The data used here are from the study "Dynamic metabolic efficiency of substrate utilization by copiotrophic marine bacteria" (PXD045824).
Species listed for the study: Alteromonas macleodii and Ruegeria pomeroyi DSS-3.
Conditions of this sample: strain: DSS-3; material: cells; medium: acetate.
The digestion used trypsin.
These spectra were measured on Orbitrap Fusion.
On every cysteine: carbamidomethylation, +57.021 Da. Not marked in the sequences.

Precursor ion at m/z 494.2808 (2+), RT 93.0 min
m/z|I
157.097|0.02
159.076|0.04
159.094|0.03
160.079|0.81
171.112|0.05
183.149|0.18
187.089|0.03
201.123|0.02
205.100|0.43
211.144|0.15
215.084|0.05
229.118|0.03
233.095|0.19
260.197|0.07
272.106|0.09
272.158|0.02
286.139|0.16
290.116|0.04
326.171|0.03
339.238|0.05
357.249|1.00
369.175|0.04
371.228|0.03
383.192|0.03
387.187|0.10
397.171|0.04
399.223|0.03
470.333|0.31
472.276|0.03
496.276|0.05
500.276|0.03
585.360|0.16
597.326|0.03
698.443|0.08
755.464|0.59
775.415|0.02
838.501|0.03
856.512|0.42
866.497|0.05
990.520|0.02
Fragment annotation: 357.249 (y3), 755.464 (y7), 205.100 (a2), 856.512 (y8), 470.333 (y4), 233.095 (b2), 183.149 (int. LP-CO), 585.360 (y5), 286.139 (int. GLD), 211.144 (int. LP), 387.187 (int. TGLD), 272.106 (b3-H2O), 698.443 (y6), 260.197 (y2), 215.084 (b2-H2O), 171.112 (int. GL), 339.238 (y3-H2O), 159.076 (int. TG), 290.116 (b3), 326.171 (int. DLP), 838.501 (y8-H2O), 229.118 (int. LD), 399.223 (int. GLDL), 201.123 (int. LD-CO), 272.158 (int. TGL)
Potential peptides:
- MTGLDLPIK: 0.99
Modifications: none
Precursor error: -0.0 ppm
Share of listed intensity explained: 77%
Bond coverage: 7 of 8
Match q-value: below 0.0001
Protein: Glycine betaine/proline ABC transporter, periplasmic substrate-binding protein (SPO1131, Q5LUC3)
Species: Ruegeria pomeroyi
Precursor neutral mass: 986.547 Da